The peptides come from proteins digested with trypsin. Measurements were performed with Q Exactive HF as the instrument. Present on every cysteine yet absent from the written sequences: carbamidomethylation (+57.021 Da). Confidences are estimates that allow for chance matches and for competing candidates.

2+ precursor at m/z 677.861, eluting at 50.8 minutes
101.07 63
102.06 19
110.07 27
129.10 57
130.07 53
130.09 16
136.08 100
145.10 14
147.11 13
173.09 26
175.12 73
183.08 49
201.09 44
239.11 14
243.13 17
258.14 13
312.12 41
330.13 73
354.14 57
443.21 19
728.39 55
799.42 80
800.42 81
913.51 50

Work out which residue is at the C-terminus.
Arginine, symbol R.

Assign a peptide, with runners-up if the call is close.
EAELIAHAMLTR [99%]

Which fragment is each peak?
102.06,a1
110.07,imm. H
173.09,a2
175.12,y1
183.08,b2-H2O
201.09,b2
243.13,int EL
312.12,b3-H2O
330.13,b3
443.21,b4
728.39,y6
799.42,y7

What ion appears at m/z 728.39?
m/z 728.39 is labelled y6, which refers to the last 6 residues (HAMLTR), charge 1+.

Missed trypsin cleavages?
The peptide contains none.

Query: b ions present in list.
b2, b3 and b4.

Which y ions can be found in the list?
y1, y6 and y7.